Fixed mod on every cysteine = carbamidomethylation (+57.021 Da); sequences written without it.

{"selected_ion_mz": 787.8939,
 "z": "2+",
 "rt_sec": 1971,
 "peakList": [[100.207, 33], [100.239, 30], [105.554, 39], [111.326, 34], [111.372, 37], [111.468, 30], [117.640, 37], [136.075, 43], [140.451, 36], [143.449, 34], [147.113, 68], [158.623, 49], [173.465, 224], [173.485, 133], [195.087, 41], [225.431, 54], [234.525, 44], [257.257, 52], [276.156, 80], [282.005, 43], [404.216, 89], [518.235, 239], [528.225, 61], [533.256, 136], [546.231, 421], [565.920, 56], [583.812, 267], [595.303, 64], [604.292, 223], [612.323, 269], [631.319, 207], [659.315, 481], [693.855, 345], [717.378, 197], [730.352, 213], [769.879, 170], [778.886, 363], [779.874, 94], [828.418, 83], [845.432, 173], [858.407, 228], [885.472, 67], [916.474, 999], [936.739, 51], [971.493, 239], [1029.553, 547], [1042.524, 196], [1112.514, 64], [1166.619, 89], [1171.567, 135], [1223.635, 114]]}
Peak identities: 136.075 Y immonium | 147.113 y1 | 195.087 int GH | 276.156 y2 | 404.216 y3 | 518.235 a5 | 528.225 b5-18 | 533.256 y4 | 546.231 b5 | 583.812 y10^2+ | 604.292 y5 | 612.323 y11^2+ | 631.319 a6 | 659.315 b6 | 693.855 y12^2+ | 717.378 y6 | 730.352 b7 | 778.886 precursor-18^2+ | 828.418 y7-17 | 845.432 y7 | 858.407 b8 | 916.474 y8 | 971.493 b9 | 1029.553 y9 | 1042.524 b10 | 1166.619 y10 | 1171.567 b11 | 1223.635 y11
Rank 1: STYGHIAQLAEQEK
Probability: 99%
Other contenders: none
Molecular formula: C68H107N19O24; Calculated mass: 1573.7736 Da; Matched intensity: 82%; Source protein: Ubiquitinated histone-like protein Uhp1 (obr1, B6K0X9); Residues: 69-82; Protein's organism: Schizosaccharomyces japonicus; Precursor neutral mass: 1573.773 Da; Peptide ends: one end was not made by the enzyme

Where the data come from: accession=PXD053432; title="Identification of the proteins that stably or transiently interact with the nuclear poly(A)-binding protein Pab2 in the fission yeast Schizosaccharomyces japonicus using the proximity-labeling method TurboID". Sample source (organism): Schizosaccharomyces japonicus. Sample details: material: vegetative cells; genotype: Pab2-TurboID fusion; treatment: bait: Pab2-TurboID proximity labeling; extract: streptavidin enrichment of biotinylated proteins. The proteins had been digested by trypsin. MS instrument: Orbitrap Fusion | fragmentation: HCD.